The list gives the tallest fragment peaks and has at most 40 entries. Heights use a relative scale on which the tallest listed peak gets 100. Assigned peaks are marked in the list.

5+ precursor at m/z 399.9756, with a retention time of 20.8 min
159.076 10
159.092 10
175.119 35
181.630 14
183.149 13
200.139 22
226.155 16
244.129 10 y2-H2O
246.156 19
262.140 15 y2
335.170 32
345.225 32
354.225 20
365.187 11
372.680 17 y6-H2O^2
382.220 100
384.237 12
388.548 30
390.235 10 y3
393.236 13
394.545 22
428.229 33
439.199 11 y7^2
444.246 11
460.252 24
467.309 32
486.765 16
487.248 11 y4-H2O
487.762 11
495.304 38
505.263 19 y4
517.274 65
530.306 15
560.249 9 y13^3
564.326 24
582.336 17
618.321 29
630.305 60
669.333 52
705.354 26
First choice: MADFHKEEMDEQDKDK - 90%
Precursor mass error: +3.3 ppm; Share of listed intensity explained: 11%; Bond coverage: 5 of 15; Protein: Thyroid hormone receptor-associated protein 3 (Thrap3, A0A8C2LF43); Position in protein: 419-434; Precursor neutral mass: 1994.842 Da
Looks chimeric with: RPGAISTGDVAR/3 at m/z 400.56, with 175.119 = y1, 246.156 = y2, 345.225 = y3, 382.220 = b4, 460.252 = y4, 495.304 = b5, 517.274 = y5, 582.336 = b6, 618.321 = y6, 705.354 = y7

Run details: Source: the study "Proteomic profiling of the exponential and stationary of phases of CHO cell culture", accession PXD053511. Species sampled: Cricetulus griseus. Cells treated briefly with cycloheximide, pelleted, RIPA lysis with sonication, semi-automated SP3 tryptic digestion; nano-LC C18 (50 cm PepMap) 140 min gradient, Orbitrap Eclipse positive-mode DDA with HCD, Orbitrap MS2. Recorded for this sample: strain: CHO-K1GS (non-antibody producing); material: cell pellet; medium: CD FortiCHO with 4 mM L-glutamine; treatment: cycloheximide before harvest; dose: 100 µg/ml for 5 min; time: 96 h (exponential phase). Protein cleavage by trypsin. Spectra were acquired by HCD fragmentation; the instrument was Orbitrap Eclipse.